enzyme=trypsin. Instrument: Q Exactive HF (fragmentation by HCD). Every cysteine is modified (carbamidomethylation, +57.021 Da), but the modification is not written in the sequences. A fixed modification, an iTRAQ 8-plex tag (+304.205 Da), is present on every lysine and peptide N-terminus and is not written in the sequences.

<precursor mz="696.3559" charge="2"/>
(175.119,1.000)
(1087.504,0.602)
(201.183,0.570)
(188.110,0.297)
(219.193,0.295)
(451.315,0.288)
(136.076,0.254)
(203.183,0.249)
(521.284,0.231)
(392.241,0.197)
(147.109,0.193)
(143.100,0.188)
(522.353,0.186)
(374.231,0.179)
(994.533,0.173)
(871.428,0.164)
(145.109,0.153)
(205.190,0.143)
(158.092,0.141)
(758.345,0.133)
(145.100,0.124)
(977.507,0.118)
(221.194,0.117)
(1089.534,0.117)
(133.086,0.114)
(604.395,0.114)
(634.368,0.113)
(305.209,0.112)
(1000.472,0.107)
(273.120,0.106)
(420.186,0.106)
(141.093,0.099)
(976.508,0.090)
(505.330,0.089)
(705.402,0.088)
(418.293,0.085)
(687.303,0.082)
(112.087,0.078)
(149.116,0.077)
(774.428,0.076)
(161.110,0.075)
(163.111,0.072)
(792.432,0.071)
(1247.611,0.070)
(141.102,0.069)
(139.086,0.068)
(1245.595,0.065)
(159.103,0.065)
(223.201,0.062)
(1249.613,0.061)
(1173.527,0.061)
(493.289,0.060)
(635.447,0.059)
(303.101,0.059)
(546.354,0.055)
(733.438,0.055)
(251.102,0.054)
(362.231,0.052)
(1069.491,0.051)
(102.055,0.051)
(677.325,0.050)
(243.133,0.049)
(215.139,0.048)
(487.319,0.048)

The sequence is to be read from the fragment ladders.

A precursor at m/z 696.3559 with charge 2+ means a neutral mass of 1390.697 Da.

y series | from C-terminus | start H2O + H+ (19.018):
y1 175.119: +156.101 = R
y ion 687.303: +512.184 = a stretch that the mass alone does not identify
y ion 758.345: +71.042 = A
y ion 871.428: +113.083 = L/I
y ion 1000.472: +129.044 = E
From the end of the y ladder to the whole peptide (MH+): 391.23 = S with the terminal +304.21

b ladder as read from the N-terminus, with a proton (1.007) as the base:
b1 392.241: +391.234 = S with the terminal +304.21
b2 521.284: +129.043 = E
b3 634.368: +113.084 = L/I
b4 705.402: +71.034 = A
b5 792.432: +87.030 = S

Joining the ladders at b 792.432 and y 175.119: 425.16 = a stretch that the mass alone does not identify

Result: SELAS(425.16 Da)R, incomplete where a mass is shown. L stands for leucine or isoleucine, which have the same mass.

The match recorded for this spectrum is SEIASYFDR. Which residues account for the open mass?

YFD weighs 425.159, for the gap of 425.16.
Calculated mass 1390.704 Da; observed 1390.697 Da.

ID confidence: near certain, 99%
Interpreted peaks:
ion	m/z
imm(E)	102.06
imm(R-NH3)	112.09
imm(Y)	136.08
y1-NH3	158.09
y1	175.12
y2-NH3	273.12
whole tag	305.21
b1	392.24
y3-NH3	420.19
a2	493.29
b2	521.28
b3	634.37
y5	687.30
b4	705.40
y6	758.35
b5-H2O	774.43
b5	792.43
y7	871.43
y8	1000.47